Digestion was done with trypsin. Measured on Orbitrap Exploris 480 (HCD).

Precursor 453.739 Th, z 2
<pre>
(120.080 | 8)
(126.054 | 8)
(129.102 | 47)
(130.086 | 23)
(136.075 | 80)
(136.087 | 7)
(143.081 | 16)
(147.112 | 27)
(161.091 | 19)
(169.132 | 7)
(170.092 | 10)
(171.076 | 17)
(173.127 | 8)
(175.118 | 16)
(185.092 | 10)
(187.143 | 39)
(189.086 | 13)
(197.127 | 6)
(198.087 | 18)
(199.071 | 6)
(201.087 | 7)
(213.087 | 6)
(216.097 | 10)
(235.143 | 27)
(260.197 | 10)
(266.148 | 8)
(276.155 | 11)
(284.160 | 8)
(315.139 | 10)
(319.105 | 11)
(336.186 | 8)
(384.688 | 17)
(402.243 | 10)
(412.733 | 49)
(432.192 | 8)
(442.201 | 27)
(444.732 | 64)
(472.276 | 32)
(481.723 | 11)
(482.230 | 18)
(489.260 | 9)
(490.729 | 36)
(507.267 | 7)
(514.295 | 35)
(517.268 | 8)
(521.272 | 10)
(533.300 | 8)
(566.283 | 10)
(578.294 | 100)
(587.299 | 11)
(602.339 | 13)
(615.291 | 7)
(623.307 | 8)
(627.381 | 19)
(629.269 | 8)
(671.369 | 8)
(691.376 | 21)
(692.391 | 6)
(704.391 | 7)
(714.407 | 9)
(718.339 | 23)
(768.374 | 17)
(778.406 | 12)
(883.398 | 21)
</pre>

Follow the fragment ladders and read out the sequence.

Neutral mass 905.463 Da (precursor m/z 453.739, 2+).

We read the y series from the C-terminus, starting from water plus a proton (19.018):
y1 147.112: +128.094 = K
y2 260.197: +113.085 = L/I
y4 521.272: +261.075 = maybe C(+57.02) + T, or M(+15.99) + N; order not shown
y5 578.294: +57.022 = G
y6 691.376: +113.082 = L/I
y7 778.406: +87.030 = S
Intact peptide (MH+) less the final y ion: 128.06 = Q

So far the sequence reads QSLG[261.075]LK, with masses in place of the unread parts. L stands for leucine or isoleucine, which have the same mass.

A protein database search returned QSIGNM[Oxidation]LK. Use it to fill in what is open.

Gap 261.075 -> NM[Oxidation] (261.078)
Calculated mass 905.464 Da; observed 905.463 Da.

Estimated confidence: 0.99
Annotation:
  147.112 y1
  260.197 y2
  521.272 y4
  578.294 y5
  691.376 y6
  778.406 y7
  216.097 b2
  129.102 y1-H2O
  130.086 y1-NH3
  514.295 y5-CH4SO
  627.381 y6-CH4SO
  714.407 y7-CH4SO
  198.087 b2-H2O
  199.071 b2-NH3
  482.230 b5-H2O
  629.269 b6-H2O
  444.732 precursor-H2O^2
  319.105 internal-GNM[Oxidation]
  432.192 internal-IGNM[Oxidation]